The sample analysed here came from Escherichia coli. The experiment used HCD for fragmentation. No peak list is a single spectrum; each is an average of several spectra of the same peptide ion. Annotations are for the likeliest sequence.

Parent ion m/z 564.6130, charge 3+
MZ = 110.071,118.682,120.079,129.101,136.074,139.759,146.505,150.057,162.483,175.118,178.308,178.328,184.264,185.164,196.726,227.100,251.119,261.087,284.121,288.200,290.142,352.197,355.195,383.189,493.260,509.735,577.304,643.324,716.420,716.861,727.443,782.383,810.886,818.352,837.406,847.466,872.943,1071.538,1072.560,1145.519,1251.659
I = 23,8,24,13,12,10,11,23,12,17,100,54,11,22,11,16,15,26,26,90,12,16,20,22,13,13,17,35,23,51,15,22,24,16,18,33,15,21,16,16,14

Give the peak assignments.
y2 at 288.20 | y12++ at 716.86 | y11++ at 643.32 | y7 at 847.47 | y14++ at 810.89 | immonium F at 120.08 | y6 at 716.42 | immonium H at 110.07 | y13++ at 782.38 | y9 at 1071.54 | y10-NH3++ at 577.30 | y1 at 175.12 | y9 M+1 at 1072.56

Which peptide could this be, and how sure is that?
1. AGMFDVSHMTIVDLR (prob. 99%)

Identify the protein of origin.
Aminomethyltransferase (gcvT, P27248), residues 44 to 58.

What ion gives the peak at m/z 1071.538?
The peak at m/z 1071.538 is assigned to y9, which represents the last 9 residues (SHMTIVDLR), charge 1+.